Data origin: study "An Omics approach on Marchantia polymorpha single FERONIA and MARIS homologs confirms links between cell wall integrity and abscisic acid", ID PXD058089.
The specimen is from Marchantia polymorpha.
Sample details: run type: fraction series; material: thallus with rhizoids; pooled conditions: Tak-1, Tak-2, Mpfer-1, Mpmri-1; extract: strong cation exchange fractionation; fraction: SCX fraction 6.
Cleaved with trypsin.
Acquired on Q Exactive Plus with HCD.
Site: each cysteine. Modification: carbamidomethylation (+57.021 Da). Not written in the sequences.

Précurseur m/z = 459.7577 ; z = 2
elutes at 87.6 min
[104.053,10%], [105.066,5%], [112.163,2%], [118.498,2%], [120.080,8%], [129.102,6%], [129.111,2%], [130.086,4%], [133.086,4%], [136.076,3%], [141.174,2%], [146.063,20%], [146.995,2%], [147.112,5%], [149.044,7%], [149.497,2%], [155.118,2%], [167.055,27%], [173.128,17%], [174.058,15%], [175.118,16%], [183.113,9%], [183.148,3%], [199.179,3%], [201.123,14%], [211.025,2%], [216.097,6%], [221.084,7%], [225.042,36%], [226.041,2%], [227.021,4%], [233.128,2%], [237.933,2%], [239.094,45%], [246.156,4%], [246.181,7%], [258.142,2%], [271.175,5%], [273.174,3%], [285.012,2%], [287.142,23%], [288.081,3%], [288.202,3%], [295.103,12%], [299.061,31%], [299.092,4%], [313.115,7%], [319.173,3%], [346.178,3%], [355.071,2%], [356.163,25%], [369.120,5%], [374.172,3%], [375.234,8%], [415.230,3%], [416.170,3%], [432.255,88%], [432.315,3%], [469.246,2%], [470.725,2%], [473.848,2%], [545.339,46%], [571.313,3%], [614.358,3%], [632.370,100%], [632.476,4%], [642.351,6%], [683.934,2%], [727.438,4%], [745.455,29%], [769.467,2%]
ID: [Acetyl]-MLSIGSLR
Assignment confidence: 99%
Calculated monoisotopic mass: 917.5004 Da
Precursor error: +0.4 ppm
Bond coverage: 7 of 7
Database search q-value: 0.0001
Ions assigned: 104.053 (imm M), 129.111 (imm R), 146.063 (a1), 173.128 (LS-CO internal), 174.058 (b1), 175.118 (y1), 183.113 (LS-H2O internal), 201.123 (LS internal), 258.142 (SIG internal), 271.175 (y2-NH3), 273.174 (y5^2), 287.142 (b2), 288.202 (y2), 346.178 (a3), 356.163 (b3-H2O), 374.172 (b3), 375.234 (y3), 415.230 (y4-NH3), 432.255 (y4), 469.246 (b4-H2O), 545.339 (y5), 614.358 (y6-H2O), 632.370 (y6), 727.438 (y7-H2O), 745.455 (y7)